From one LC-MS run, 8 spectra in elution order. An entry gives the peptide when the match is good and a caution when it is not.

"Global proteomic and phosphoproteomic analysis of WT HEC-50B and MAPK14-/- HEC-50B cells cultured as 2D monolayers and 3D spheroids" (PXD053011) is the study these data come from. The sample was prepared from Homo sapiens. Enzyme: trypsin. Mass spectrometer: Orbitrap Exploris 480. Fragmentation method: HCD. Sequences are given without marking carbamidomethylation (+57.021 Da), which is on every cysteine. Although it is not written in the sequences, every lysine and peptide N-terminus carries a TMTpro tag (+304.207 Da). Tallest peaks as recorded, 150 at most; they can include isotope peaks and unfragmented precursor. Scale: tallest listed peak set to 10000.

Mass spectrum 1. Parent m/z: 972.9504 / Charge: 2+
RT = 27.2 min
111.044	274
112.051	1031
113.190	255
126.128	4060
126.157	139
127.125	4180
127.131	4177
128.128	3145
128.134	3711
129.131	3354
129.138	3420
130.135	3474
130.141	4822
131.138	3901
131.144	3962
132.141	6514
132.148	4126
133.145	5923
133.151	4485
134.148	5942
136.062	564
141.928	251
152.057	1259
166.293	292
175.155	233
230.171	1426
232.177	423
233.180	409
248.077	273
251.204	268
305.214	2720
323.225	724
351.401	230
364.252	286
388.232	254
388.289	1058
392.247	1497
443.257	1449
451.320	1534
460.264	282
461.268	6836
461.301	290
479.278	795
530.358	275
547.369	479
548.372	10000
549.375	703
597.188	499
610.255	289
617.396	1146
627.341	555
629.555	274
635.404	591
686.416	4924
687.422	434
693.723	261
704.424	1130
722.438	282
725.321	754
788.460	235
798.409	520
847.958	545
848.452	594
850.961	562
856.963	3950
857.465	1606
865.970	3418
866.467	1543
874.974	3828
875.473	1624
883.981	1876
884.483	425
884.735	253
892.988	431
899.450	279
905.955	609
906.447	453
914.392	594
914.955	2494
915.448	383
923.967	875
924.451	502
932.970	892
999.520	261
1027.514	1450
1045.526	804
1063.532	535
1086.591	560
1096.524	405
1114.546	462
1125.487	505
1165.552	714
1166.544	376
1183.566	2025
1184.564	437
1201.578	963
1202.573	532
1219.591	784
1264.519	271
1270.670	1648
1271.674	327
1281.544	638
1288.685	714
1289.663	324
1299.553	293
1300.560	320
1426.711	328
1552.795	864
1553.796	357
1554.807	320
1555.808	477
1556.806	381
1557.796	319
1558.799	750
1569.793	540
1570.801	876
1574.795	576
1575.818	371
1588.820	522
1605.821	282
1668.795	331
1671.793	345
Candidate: SS(ph)PSGNTQS(ph)SPK
Conf.: speculative
Close rivals: SS(ph)PSGNTQSS(ph)PK, speculative; SS(ph)PSGNT(ph)QSSPK, speculative
Interpreted peaks (best match): 126.128 is reporter ion, 127.125 is reporter ion, 127.131 is reporter ion, 128.128 is reporter ion, 128.134 is reporter ion, 129.131 is reporter ion, 129.138 is reporter ion, 130.135 is reporter ion, 130.141 is reporter ion, 131.138 is reporter ion, 131.144 is reporter ion, 132.141 is reporter ion, 132.148 is reporter ion, 133.145 is reporter ion, 133.151 is reporter ion, 134.148 is reporter ion, 305.214 is whole tag, 364.252 is a1, 392.247 is b1, 451.320 is y1, 461.268 is b2-H3PO4, 530.358 is y2-H2O, 548.372 is y2, 549.375 is y2 M+1, 617.396 is y3-H2O, 635.404 is y3, 704.424 is y4-H3PO4, 725.321 is b4-H2O, 914.392 is b6, 923.967 is precursor-H3PO4²⁺, 1045.526 is b8-H3PO4, 1125.487 is b8-H2O, 1288.685 is y10-H3PO4, 1299.553 is b10-H3PO4, 1300.560 is b10-H3PO4 M+1

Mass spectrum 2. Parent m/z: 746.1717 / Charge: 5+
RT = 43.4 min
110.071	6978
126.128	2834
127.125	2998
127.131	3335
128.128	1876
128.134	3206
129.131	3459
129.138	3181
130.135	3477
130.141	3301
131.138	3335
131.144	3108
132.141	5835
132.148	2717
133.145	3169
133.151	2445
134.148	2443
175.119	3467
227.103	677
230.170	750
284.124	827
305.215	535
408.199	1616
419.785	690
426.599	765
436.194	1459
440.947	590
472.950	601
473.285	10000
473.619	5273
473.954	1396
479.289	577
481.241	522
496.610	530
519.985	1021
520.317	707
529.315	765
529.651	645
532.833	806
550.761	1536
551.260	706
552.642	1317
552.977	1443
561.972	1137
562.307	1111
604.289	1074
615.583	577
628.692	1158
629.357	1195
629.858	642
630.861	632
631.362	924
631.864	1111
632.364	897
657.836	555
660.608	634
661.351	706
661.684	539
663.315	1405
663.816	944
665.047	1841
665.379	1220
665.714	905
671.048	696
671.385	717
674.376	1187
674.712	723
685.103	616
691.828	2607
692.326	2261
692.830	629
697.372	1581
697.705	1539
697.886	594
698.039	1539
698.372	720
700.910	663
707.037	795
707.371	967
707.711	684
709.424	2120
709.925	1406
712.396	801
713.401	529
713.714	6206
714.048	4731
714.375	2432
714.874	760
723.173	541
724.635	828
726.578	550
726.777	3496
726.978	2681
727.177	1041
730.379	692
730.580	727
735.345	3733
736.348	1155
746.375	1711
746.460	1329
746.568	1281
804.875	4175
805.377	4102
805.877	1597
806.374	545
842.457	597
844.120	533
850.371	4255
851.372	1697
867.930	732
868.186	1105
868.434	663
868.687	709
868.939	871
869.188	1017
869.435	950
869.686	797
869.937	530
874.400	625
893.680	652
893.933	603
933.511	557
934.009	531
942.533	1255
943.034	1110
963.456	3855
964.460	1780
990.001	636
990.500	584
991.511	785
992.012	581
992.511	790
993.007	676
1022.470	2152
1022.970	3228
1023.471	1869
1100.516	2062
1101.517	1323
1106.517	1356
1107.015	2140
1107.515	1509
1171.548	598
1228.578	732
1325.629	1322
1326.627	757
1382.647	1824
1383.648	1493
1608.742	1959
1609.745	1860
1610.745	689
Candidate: KTPEGRAS(ph)PAPGSGHPEGPGAHLDMNSLDR
Conf.: firm
Close rivals: none
Interpreted peaks: 110.071 is immonium H, 126.128 is reporter ion, 127.125 is reporter ion, 127.131 is reporter ion, 128.128 is reporter ion, 128.134 is reporter ion, 129.131 is reporter ion, 129.138 is reporter ion, 130.135 is reporter ion, 130.141 is reporter ion, 131.138 is reporter ion, 131.144 is reporter ion, 132.141 is reporter ion, 132.148 is reporter ion, 133.145 is reporter ion, 133.151 is reporter ion, 134.148 is reporter ion, 175.119 is y1, 227.103 is int PE, 284.124 is int PEG, 305.215 is whole tag, 419.785 is b2²⁺, 426.599 is b6³⁺, 436.194 is int PGSGH, 532.833 is b4²⁺, 550.761 is y9²⁺, 551.260 is y9²⁺ M+1, 561.972 is b10³⁺, 562.307 is b10³⁺ M+1, 661.351 is b14³⁺, 661.684 is b14³⁺ M+1, 663.315 is y12²⁺, 663.816 is y12²⁺ M+1, 691.828 is y13²⁺, 692.326 is y13²⁺ M+1, 692.830 is y13²⁺ M+2, 707.037 is b15³⁺, 707.371 is b15³⁺ M+1, 707.711 is b15³⁺ M+2, 709.424 is b8-H3PO4²⁺, 709.925 is b8-H3PO4²⁺ M+1, 726.578 is precursor-H3PO4⁵⁺, 735.345 is y6, 736.348 is y6 M+1, 804.875 is y15²⁺, 805.377 is y15²⁺ M+1, 805.877 is y15²⁺ M+2, 806.374 is y15²⁺ M+3, 842.457 is b10²⁺, 850.371 is y7, 851.372 is y7 M+1, 942.533 is b14-H3PO4²⁺, 943.034 is b14-H3PO4²⁺ M+1, 963.456 is y8, 964.460 is y8 M+1, 1022.470 is y20²⁺, 1022.970 is y20²⁺ M+1, 1023.471 is y20²⁺ M+2, 1100.516 is y9, 1101.517 is y9 M+1, 1106.517 is y22²⁺, 1107.015 is y22²⁺ M+1, 1107.515 is y22²⁺ M+2, 1171.548 is y10, 1228.578 is y11, 1325.629 is y12, 1326.627 is y12 M+1, 1382.647 is y13, 1383.648 is y13 M+1, 1608.742 is y15, 1609.745 is y15 M+1, 1610.745 is y15 M+2

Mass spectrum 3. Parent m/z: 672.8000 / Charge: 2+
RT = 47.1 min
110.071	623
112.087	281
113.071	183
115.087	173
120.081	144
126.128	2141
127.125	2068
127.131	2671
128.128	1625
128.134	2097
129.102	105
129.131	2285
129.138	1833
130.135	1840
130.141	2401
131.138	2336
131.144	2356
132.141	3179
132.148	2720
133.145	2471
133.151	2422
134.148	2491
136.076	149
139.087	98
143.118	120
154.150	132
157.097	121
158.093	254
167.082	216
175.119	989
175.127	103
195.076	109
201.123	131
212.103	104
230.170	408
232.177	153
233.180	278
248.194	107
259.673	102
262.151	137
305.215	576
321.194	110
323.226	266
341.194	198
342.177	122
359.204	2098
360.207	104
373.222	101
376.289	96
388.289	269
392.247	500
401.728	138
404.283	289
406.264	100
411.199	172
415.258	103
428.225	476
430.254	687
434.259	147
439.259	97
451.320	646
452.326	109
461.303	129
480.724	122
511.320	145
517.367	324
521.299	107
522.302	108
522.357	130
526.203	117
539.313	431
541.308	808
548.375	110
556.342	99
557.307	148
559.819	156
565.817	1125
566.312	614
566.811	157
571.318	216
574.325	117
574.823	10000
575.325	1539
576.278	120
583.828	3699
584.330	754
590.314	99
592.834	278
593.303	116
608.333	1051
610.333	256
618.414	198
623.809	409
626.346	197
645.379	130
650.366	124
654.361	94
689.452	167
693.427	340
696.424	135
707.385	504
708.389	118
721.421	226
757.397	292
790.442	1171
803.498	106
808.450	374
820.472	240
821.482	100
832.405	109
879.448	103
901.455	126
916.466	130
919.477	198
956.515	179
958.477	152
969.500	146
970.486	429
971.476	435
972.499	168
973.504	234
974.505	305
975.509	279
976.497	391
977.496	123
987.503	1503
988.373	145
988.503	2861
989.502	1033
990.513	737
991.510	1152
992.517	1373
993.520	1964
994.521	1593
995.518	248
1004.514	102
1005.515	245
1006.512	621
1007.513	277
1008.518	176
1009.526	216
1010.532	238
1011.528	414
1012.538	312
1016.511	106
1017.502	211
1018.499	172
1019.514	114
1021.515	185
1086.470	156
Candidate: SFS(ph)IS(ph)PSR
Conf.: firm
Close rivals: none
Interpreted peaks: 112.087 is immonium R-NH3, 120.081 is immonium F, 126.128 is reporter ion, 127.125 is reporter ion, 127.131 is reporter ion, 128.128 is reporter ion, 128.134 is reporter ion, 129.131 is reporter ion, 129.138 is reporter ion, 130.135 is reporter ion, 130.141 is reporter ion, 131.138 is reporter ion, 131.144 is reporter ion, 132.141 is reporter ion, 132.148 is reporter ion, 133.145 is reporter ion, 133.151 is reporter ion, 134.148 is reporter ion, 158.093 is y1-NH3, 175.119 is y1, 262.151 is y2, 305.215 is whole tag, 341.194 is y3-H2O, 342.177 is y3-NH3, 359.204 is y3, 360.207 is y3 M+1, 392.247 is b1, 428.225 is y4-H3PO4, 511.320 is a2, 526.203 is y4, 539.313 is b2, 541.308 is y5-H3PO4, 608.333 is b3-H3PO4, 623.809 is precursor-H3PO4²⁺, 721.421 is b4-H3PO4

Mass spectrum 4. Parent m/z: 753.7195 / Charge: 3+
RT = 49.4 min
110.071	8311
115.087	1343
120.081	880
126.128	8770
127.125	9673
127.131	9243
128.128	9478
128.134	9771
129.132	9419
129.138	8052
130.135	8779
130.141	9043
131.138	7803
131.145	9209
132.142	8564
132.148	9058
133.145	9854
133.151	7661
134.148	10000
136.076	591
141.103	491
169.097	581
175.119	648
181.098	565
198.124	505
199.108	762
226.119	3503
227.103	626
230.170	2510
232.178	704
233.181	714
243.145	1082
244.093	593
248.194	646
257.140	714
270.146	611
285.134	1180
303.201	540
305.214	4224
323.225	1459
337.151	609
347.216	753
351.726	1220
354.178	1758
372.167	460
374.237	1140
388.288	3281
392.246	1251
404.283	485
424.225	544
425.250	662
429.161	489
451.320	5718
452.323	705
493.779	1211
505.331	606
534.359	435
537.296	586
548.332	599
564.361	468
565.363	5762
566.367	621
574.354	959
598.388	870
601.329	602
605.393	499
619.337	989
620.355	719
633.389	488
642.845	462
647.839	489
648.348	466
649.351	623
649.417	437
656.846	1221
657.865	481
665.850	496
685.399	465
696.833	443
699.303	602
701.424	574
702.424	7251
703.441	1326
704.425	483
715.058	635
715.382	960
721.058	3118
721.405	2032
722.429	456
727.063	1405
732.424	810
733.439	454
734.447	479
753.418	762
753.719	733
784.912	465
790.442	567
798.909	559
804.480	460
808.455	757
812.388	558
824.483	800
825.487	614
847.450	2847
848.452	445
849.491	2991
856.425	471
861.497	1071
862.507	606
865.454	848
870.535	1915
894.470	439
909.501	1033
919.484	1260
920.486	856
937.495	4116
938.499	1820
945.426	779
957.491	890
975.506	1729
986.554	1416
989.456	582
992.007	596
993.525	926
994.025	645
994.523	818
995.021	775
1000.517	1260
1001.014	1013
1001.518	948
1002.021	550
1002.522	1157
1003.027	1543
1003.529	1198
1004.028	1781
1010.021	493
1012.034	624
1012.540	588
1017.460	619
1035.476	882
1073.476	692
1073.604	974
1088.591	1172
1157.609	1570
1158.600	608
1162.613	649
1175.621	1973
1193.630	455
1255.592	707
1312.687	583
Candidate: ST(ph)GSIDQLSHFHNK
Conf.: tentative
Close rivals: S(ph)TGSIDQLSHFHNK, tentative
Interpreted peaks (best match): 110.071 is immonium H, 120.081 is immonium F, 126.128 is reporter ion, 127.125 is reporter ion, 127.131 is reporter ion, 128.128 is reporter ion, 128.134 is reporter ion, 129.132 is reporter ion, 129.138 is reporter ion, 130.135 is reporter ion, 130.141 is reporter ion, 131.138 is reporter ion, 131.145 is reporter ion, 132.142 is reporter ion, 132.148 is reporter ion, 133.145 is reporter ion, 133.151 is reporter ion, 134.148 is reporter ion, 244.093 is int DQ, 257.140 is int HF-CO, 285.134 is int HF, 305.214 is whole tag, 372.167 is int SHF, 392.246 is b1, 425.250 is y4²⁺, 451.320 is y1, 452.323 is y1 M+1, 493.779 is y5²⁺, 537.296 is y6²⁺, 548.332 is y2-NH3, 565.363 is y2, 566.367 is y2 M+1, 619.337 is b4-H3PO4, 649.351 is y8-NH3²⁺, 656.846 is b10-H3PO4²⁺, 657.865 is y8²⁺, 685.399 is y3-NH3, 696.833 is b10-H2O²⁺, 699.303 is b4-H2O, 702.424 is y3, 715.382 is y9²⁺, 721.058 is precursor-H3PO4³⁺, 732.424 is b5-H3PO4, 753.719 is precursor³⁺, 798.909 is b12-H3PO4²⁺, 812.388 is b5-H2O, 847.450 is b6-H3PO4, 848.452 is b6-H3PO4 M+1, 849.491 is y4, 945.426 is b6, 975.506 is b7-H3PO4, 986.554 is y5, 1073.476 is b7, 1088.591 is b8-H3PO4, 1175.621 is b9-H3PO4, 1255.592 is b9-H2O, 1312.687 is b10-H3PO4

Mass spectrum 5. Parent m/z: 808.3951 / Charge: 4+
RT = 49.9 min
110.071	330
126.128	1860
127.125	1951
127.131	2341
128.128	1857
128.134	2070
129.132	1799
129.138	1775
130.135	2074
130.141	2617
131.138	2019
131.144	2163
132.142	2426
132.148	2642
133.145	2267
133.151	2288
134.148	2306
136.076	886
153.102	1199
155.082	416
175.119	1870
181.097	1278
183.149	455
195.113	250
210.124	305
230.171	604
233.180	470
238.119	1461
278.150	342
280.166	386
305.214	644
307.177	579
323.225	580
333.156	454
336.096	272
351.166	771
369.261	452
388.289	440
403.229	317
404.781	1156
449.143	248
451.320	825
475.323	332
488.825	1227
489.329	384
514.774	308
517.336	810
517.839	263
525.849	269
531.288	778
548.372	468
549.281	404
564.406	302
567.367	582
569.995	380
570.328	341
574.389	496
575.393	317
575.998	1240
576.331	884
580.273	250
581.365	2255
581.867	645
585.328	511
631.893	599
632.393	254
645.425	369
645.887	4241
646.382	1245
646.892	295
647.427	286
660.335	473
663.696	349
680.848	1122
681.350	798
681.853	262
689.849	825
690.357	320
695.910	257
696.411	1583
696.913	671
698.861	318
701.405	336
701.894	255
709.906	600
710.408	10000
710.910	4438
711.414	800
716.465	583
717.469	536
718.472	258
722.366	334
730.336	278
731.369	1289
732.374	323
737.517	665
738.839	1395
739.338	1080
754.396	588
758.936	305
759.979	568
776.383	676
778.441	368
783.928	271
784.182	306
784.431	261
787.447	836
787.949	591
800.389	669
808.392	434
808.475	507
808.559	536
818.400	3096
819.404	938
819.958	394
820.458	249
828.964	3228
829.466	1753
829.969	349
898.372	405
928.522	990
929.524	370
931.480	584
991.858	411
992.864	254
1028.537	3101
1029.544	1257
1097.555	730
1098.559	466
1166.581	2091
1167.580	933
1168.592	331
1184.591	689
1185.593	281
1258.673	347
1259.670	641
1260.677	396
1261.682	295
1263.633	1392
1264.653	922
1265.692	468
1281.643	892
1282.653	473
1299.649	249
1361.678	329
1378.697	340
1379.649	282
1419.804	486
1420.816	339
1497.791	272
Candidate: KAPAGQEEPGT(ph)PPSS(ph)PLSAEQLDR
Conf.: firm
Close rivals: none
Interpreted peaks: 126.128 is reporter ion, 127.125 is reporter ion, 127.131 is reporter ion, 128.128 is reporter ion, 128.134 is reporter ion, 129.132 is reporter ion, 129.138 is reporter ion, 130.135 is reporter ion, 130.141 is reporter ion, 131.138 is reporter ion, 131.144 is reporter ion, 132.142 is reporter ion, 132.148 is reporter ion, 133.145 is reporter ion, 133.151 is reporter ion, 134.148 is reporter ion, 155.082 is int PG, 175.119 is y1, 195.113 is int PP, 305.214 is whole tag, 336.096 is int PGT(ph), 369.261 is b1²⁺, 403.229 is y3, 404.781 is b2²⁺, 449.143 is int PPSS(ph), 488.825 is b4²⁺, 489.329 is b4²⁺ M+1, 514.774 is y9²⁺, 517.336 is b5²⁺, 517.839 is b5²⁺ M+1, 531.288 is y4, 549.281 is y10-H3PO4²⁺, 581.365 is b6²⁺, 581.867 is b6²⁺ M+1, 645.887 is b7²⁺, 660.335 is y5, 689.849 is y13-H3PO4²⁺, 701.405 is b8-H2O²⁺, 701.894 is b8-NH3²⁺, 710.408 is b8²⁺, 710.910 is b8²⁺ M+1, 711.414 is b8²⁺ M+2, 731.369 is y6, 732.374 is y6 M+1, 737.517 is b1, 738.839 is y13²⁺, 739.338 is y13²⁺ M+1, 758.936 is b9²⁺, 778.441 is b10-H2O²⁺, 787.447 is b10²⁺, 787.949 is b10²⁺ M+1, 800.389 is y7-H2O, 808.392 is precursor⁴⁺, 818.400 is y7, 819.404 is y7 M+1, 828.964 is b11-H3PO4²⁺, 829.466 is b11-H3PO4²⁺ M+1, 829.969 is b11-H3PO4²⁺ M+2, 931.480 is y8, 1028.537 is y9, 1029.544 is y9 M+1, 1097.555 is y10-H3PO4, 1098.559 is y10-H3PO4 M+1, 1184.591 is y11-H3PO4, 1185.593 is y11-H3PO4 M+1, 1281.643 is y12-H3PO4, 1282.653 is y12-H3PO4 M+1, 1378.697 is y13-H3PO4, 1419.804 is b8, 1420.816 is b8 M+1

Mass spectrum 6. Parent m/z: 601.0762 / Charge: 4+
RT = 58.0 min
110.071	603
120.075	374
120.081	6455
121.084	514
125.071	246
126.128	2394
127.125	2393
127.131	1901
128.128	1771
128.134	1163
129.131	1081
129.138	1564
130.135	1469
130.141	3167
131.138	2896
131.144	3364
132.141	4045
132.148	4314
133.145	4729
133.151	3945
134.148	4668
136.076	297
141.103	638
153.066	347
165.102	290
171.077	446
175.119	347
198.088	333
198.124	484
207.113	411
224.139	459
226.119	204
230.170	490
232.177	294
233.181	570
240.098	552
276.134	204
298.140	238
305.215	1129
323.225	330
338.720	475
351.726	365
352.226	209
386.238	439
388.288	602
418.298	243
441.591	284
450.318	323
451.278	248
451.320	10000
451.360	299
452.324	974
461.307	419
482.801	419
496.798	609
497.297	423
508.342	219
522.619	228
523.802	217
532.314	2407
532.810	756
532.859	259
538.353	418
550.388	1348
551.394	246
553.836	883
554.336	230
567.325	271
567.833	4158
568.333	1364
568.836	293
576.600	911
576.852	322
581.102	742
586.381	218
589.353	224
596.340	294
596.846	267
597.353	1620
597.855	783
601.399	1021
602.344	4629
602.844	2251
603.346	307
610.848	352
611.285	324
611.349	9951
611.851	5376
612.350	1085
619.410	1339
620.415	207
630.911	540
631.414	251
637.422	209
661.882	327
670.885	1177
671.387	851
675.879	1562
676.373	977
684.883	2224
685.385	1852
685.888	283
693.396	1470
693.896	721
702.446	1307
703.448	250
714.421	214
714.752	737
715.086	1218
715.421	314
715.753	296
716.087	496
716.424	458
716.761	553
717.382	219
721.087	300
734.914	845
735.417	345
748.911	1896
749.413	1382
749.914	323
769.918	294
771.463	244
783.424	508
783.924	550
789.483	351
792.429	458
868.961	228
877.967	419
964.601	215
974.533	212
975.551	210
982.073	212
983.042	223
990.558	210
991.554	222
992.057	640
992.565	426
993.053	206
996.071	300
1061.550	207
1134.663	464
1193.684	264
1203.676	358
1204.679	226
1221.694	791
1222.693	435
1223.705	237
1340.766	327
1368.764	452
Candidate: SRPFTVAASFQSTS(ph)VK
Conf.: fair
Close rivals: SRPFTVAASFQS(ph)TSVK, speculative; SRPFTVAASFQST(ph)SVK, speculative
Interpreted peaks (best match): 120.081 is immonium F, 121.084 is immonium F M+1, 126.128 is reporter ion, 127.125 is reporter ion, 127.131 is reporter ion, 128.128 is reporter ion, 128.134 is reporter ion, 129.131 is reporter ion, 129.138 is reporter ion, 130.135 is reporter ion, 130.141 is reporter ion, 131.138 is reporter ion, 131.144 is reporter ion, 132.141 is reporter ion, 132.148 is reporter ion, 133.145 is reporter ion, 133.151 is reporter ion, 134.148 is reporter ion, 276.134 is int FQ, 305.215 is whole tag, 451.320 is y1, 452.324 is y1 M+1, 496.798 is b6²⁺, 497.297 is b6²⁺ M+1, 523.802 is b7-NH3²⁺, 532.314 is b7²⁺, 550.388 is y2, 551.394 is y2 M+1, 567.833 is b8²⁺, 568.333 is b8²⁺ M+1, 568.836 is b8²⁺ M+2, 611.349 is b9²⁺, 611.851 is b9²⁺ M+1, 612.350 is b9²⁺ M+2, 619.410 is y3-H3PO4, 620.415 is y3-H3PO4 M+1, 675.879 is b10-H2O²⁺, 684.883 is b10²⁺, 685.385 is b10²⁺ M+1, 685.888 is b10²⁺ M+2, 717.382 is y3, 748.911 is b11²⁺, 749.413 is b11²⁺ M+1, 749.914 is b11²⁺ M+2, 783.424 is b12-H2O²⁺, 783.924 is b12-H2O²⁺ M+1, 792.429 is b12²⁺, 975.551 is b6-NH3, 1134.663 is b8, 1203.676 is b9-H2O, 1204.679 is b9-H2O M+1, 1221.694 is b9, 1222.693 is b9 M+1, 1223.705 is b9 M+2, 1340.766 is a10, 1368.764 is b10

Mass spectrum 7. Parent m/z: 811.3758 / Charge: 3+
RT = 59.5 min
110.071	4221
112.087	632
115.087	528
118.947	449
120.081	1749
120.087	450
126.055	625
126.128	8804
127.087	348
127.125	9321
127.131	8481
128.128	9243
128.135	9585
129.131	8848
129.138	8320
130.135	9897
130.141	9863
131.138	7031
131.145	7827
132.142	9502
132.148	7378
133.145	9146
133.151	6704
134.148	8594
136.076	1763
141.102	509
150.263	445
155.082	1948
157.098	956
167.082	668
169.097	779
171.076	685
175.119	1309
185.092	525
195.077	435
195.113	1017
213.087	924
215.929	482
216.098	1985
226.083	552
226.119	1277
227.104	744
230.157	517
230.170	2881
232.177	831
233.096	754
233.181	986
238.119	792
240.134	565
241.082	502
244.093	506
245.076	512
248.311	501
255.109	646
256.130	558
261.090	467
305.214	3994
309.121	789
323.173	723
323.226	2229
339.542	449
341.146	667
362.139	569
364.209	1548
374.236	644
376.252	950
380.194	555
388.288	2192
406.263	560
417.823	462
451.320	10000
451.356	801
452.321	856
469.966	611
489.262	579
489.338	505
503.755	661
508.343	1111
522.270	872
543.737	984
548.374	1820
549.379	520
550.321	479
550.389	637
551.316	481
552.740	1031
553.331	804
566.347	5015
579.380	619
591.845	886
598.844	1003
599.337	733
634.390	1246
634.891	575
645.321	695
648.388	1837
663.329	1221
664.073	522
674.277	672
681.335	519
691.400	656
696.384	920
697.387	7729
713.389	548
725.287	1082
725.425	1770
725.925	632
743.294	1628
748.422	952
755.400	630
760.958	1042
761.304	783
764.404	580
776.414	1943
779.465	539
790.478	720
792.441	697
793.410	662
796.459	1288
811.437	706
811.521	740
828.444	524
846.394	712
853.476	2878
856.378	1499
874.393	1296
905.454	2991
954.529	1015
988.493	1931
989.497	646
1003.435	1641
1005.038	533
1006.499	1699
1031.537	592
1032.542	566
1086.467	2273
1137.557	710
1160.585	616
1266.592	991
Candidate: S(ph)DSSLETMENTGVMDK
Conf.: good
Close rivals: SDS(ph)SLETMENTGVMDK, speculative
Interpreted peaks (best match): 126.128 is reporter ion, 127.125 is reporter ion, 127.131 is reporter ion, 128.128 is reporter ion, 128.135 is reporter ion, 129.131 is reporter ion, 129.138 is reporter ion, 130.135 is reporter ion, 130.141 is reporter ion, 131.138 is reporter ion, 131.145 is reporter ion, 132.142 is reporter ion, 132.148 is reporter ion, 133.145 is reporter ion, 133.151 is reporter ion, 134.148 is reporter ion, 305.214 is whole tag, 362.139 is int ETM, 451.320 is y1, 452.321 is y1 M+1, 489.262 is b2-H3PO4, 566.347 is y2, 663.329 is b4-H3PO4, 674.277 is b3, 697.387 is y3, 743.294 is b4-H2O, 761.304 is b4, 776.414 is b5-H3PO4, 796.459 is y4, 846.394 is a5, 853.476 is y5, 856.378 is b5-H2O, 874.393 is b5, 905.454 is b6-H3PO4, 954.529 is y6, 1003.435 is b6, 1006.499 is b7-H3PO4, 1086.467 is b7-H2O, 1137.557 is b8-H3PO4, 1266.592 is b9-H3PO4

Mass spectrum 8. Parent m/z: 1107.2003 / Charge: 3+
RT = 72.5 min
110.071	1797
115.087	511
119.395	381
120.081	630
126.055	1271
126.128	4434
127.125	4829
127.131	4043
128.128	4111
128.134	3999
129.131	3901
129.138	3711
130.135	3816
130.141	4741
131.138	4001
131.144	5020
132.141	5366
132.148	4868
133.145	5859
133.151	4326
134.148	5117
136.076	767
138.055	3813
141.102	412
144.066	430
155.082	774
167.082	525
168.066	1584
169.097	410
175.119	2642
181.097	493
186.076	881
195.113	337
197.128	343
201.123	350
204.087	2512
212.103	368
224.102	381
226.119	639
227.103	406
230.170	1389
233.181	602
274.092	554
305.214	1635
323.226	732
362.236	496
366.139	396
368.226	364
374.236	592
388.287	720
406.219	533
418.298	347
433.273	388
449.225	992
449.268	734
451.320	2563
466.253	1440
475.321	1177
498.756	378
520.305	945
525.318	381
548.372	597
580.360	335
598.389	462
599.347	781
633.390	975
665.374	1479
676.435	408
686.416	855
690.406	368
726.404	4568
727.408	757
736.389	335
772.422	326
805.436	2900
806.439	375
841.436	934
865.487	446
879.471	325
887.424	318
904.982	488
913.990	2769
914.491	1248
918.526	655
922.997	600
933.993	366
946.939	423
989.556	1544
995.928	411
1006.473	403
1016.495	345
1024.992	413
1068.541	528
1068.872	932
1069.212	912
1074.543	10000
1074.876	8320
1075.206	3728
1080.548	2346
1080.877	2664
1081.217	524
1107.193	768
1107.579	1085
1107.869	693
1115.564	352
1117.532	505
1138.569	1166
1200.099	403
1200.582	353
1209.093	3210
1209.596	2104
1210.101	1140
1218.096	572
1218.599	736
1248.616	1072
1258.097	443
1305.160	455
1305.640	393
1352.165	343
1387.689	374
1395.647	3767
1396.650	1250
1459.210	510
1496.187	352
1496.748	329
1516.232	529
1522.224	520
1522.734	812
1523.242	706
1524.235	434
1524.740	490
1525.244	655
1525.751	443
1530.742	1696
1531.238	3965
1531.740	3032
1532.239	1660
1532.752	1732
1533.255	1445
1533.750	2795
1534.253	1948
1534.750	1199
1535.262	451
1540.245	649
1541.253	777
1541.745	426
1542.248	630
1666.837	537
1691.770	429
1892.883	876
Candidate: GSALGDLAPSRPPSFS(ph)PCPAEDLFPGHR
Conf.: good
Close rivals: none
Interpreted peaks: 110.071 is immonium H, 120.081 is immonium F, 126.128 is reporter ion, 127.125 is reporter ion, 127.131 is reporter ion, 128.128 is reporter ion, 128.134 is reporter ion, 129.131 is reporter ion, 129.138 is reporter ion, 130.135 is reporter ion, 130.141 is reporter ion, 131.138 is reporter ion, 131.144 is reporter ion, 132.141 is reporter ion, 132.148 is reporter ion, 133.145 is reporter ion, 133.151 is reporter ion, 134.148 is reporter ion, 141.102 is int AP-CO, 155.082 is int PG, 169.097 is int AP, 175.119 is y1, 195.113 is int PP, 305.214 is whole tag, 362.236 is b1, 449.225 is y4-NH3, 449.268 is b2, 466.253 is y4, 520.305 is b3, 633.390 is b4, 665.374 is b11²⁺, 690.406 is b5, 726.404 is y6, 727.408 is y6 M+1, 805.436 is b6, 806.439 is b6 M+1, 841.436 is y7, 879.471 is b15²⁺, 913.990 is b16-H3PO4²⁺, 914.491 is b16-H3PO4²⁺ M+1, 918.526 is b7, 946.939 is y17-H3PO4²⁺, 989.556 is b8, 995.928 is y17²⁺, 1024.992 is y18-H3PO4²⁺, 1074.543 is precursor-H3PO4³⁺, 1074.876 is precursor-H3PO4³⁺ M+1, 1075.206 is precursor-H3PO4³⁺ M+2, 1138.569 is y10, 1209.093 is y22-H3PO4²⁺, 1209.596 is y22-H3PO4²⁺ M+1, 1210.101 is y22-H3PO4²⁺ M+2, 1248.616 is b22-H3PO4²⁺, 1258.097 is y22²⁺, 1305.160 is b23-H3PO4²⁺, 1395.647 is y12, 1396.650 is y12 M+1, 1496.187 is b26-NH3²⁺, 1892.883 is y17-H3PO4